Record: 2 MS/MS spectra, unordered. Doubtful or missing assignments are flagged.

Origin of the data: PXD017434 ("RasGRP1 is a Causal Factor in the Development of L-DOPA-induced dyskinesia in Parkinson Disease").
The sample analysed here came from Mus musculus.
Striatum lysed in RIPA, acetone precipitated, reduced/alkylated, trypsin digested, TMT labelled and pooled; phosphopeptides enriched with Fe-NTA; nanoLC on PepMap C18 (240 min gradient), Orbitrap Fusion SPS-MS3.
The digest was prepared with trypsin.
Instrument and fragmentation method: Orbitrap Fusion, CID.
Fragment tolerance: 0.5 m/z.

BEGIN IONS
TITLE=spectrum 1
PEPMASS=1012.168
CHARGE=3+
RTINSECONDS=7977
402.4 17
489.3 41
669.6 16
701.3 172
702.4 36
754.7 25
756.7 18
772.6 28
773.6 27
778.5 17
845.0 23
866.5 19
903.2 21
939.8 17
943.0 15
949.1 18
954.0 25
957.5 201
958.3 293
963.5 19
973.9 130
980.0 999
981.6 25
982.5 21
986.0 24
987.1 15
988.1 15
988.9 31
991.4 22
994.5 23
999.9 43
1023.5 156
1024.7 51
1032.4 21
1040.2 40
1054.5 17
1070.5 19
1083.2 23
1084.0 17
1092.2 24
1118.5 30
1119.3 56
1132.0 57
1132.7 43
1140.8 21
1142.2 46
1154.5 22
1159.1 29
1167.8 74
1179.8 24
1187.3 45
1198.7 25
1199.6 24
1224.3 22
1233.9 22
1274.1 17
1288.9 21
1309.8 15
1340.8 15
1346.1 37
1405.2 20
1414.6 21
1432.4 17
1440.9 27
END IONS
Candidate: [TMT6plex]-DGSPDAPAT[Phospho]PEK[TMT6plex]EEVAFSEYK[TMT6plex] (prob. 70%) or [TMT6plex]-DGSPDAPATPEK[TMT6plex]EEVAFS[Phospho]EYK[TMT6plex] (prob. 25%)
Same sequence; the site is what is uncertain.
Fragment annotation (best match):
489.3  b3
701.3  b5
702.4  b5 M+1
772.6  b6
957.5  y12^2+
973.9  b14-NH3^2+ or y6
980.0  parent-H3PO4^3+
1023.5  b9-H3PO4
1083.2  y15-H3PO4^2+
1140.8  b17^2+
1167.8  y16^2+

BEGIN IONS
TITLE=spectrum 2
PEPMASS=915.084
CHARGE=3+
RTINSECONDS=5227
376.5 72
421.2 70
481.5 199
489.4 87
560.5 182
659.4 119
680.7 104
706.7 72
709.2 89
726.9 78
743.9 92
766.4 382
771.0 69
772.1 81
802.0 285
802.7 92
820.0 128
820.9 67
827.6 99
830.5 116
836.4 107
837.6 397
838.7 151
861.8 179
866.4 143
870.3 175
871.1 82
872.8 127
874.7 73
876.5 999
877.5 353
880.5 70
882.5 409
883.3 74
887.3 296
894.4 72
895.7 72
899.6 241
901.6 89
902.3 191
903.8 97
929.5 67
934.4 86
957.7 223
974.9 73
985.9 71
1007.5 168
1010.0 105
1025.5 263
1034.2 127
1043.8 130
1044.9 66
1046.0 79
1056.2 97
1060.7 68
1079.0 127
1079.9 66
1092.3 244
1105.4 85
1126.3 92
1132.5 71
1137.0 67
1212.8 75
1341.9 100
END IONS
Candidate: [TMT6plex]-NHPGSDTS[Phospho]PEAEAS[Phospho]SGGGGVALK[TMT6plex] (prob. 70%) or [TMT6plex]-NHPGSDTS[Phospho]PEAEASS[Phospho]GGGGVALK[TMT6plex] (prob. 15%) or [TMT6plex]-NHPGSDT[Phospho]SPEAEAS[Phospho]SGGGGVALK[TMT6plex] (prob. 5%)
Same sequence; the site is what is uncertain.
Fragment annotation (best match):
376.5  y1
481.5  b2
489.4  y2
560.5  y3
659.4  y4
766.4  b12^2+
771.0  y15-H3PO4^2+
802.0  b13^2+
820.0  y15^2+
830.5  y7
836.4  b14-H3PO4^2+
837.6  b6
838.7  b6 M+1
876.5  b14-H2O^2+
882.5  parent-H3PO4^3+
894.4  y16-H2O^2+
903.8  y16^2+
957.7  b16^2+ or y9-NH3
985.9  b17^2+
1007.5  b8-H3PO4
1034.2  b19-H2O^2+
1043.8  b20-H3PO4^2+ or y10-H3PO4
1046.0  y19-H2O^2+
1079.0  b21-H3PO4^2+
1105.4  b8
1212.8  y11
1341.9  y12